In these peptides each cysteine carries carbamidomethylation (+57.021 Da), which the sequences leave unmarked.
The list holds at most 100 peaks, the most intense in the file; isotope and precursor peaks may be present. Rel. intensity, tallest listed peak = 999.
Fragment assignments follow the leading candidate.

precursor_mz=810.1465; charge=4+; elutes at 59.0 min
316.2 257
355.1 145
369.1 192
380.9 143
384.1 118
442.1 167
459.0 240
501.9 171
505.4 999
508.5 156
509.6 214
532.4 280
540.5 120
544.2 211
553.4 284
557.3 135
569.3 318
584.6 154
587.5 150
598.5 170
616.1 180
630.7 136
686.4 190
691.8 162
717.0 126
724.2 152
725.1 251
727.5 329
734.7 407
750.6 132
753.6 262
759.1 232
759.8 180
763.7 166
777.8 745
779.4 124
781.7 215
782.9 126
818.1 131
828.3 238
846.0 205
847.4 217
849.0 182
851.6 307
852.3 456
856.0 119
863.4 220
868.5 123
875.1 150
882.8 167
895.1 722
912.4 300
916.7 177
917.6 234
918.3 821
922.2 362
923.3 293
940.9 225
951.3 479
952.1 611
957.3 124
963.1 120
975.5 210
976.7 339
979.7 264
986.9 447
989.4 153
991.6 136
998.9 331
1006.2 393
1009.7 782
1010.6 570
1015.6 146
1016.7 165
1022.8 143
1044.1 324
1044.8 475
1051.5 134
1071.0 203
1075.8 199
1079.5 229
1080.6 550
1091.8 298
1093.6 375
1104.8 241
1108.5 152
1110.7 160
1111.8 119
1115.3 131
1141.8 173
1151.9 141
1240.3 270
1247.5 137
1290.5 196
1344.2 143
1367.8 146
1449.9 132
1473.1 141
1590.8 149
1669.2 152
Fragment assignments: b3 316.2; b4-H2O 369.1; y10++ 505.4; b6 557.3; b7 686.4; y6 727.5; y18++ 847.4; y26+++ 851.6; y9 912.4; y28+++ 918.3; y20++ 940.9; y29+++ 951.3; b20++ 979.7; y10-H2O 991.6; y31+++ 998.9; y10 1009.7; y10 isotope 1010.6; b21++ 1044.1; b22++ 1079.5; y11 1080.6; b23++ 1115.3
Likeliest peptide: DEAAVAEGTEKKEGEGSTPAEAAPGAGPKPEEK
Est. probability: 90%
Formula: C135H217N37O55
Error: +7.7 ppm
Explained intensity: 31%
Bonds covered: 14 of 32
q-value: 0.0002
From protein: Neuromodulin (GAP43, P06836)
Location: 70-102
Measured neutral mass: 3236.557 Da
Order taken from the database: D1-E2, G8-E13, G14-E15, G16-A20, G25-G27, P28-K33

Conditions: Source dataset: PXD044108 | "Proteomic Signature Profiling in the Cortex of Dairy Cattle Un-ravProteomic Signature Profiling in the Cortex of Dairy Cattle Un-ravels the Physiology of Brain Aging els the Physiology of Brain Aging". The sample derives from Bos taurus. Sample details: material: brain cortex; health: healthy; treatment: adult (7-12 years). Proteins were cut into peptides with trypsin. Instrument and fragmentation method: LTQ Orbitrap, CID. The fragment scans are low resolution (about ±0.5 m/z).